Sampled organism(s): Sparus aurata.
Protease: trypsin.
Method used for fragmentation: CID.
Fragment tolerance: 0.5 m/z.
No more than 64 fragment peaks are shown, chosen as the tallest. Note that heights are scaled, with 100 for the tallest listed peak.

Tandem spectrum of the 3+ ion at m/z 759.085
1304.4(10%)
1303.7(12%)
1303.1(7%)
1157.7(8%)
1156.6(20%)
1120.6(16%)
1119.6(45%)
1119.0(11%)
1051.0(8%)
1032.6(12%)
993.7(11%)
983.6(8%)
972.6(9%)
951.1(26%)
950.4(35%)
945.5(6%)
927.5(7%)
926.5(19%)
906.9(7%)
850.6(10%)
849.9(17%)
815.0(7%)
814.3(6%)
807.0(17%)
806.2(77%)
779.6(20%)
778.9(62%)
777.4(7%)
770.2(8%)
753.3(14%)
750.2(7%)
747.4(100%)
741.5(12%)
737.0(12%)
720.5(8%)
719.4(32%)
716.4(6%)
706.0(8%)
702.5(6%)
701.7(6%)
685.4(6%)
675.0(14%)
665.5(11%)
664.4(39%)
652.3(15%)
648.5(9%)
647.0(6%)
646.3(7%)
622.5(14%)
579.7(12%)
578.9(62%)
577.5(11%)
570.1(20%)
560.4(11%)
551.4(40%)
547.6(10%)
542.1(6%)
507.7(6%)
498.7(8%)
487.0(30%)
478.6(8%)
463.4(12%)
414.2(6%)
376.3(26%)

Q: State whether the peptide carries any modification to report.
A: Yes, it is modified: a TMT 6/10/11-plex tag on the N-terminus and a TMT 6/10/11-plex tag on K19.

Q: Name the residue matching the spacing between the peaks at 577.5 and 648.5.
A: The gap equals 71.0 and corresponds to alanine (A), which has a residue mass of 71.0.

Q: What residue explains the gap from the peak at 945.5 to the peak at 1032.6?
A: That is a gap of 87.1, so it matches serine (S) (residue mass 87.0).

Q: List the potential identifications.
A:
  [TMT6plex]-FGLPAETSSPSPGVAANSK[TMT6plex] 90%

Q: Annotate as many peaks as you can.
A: 376.3 (y1), 463.4 (y2), 577.5 (y3), 648.5 (y4), 719.4 (y5), 972.6 (y8), 487.0 (y8++), 1156.6 (y10), 578.9 (y10++), 622.5 (y11++), 716.4 (y13++), 945.5 (b7), 1032.6 (b8), 1119.6 (b9), 560.4 (b9++), 1303.7 (b11), 652.3 (b11++), 778.9 (b14++), 849.9 (b16++), 906.9 (b17++), 551.4 (b9-H2O++), 950.4 (b18++ or y18++), 753.3 (p-H2O+++), 1120.6 (b9 isotope), 1157.7 (y10 isotope)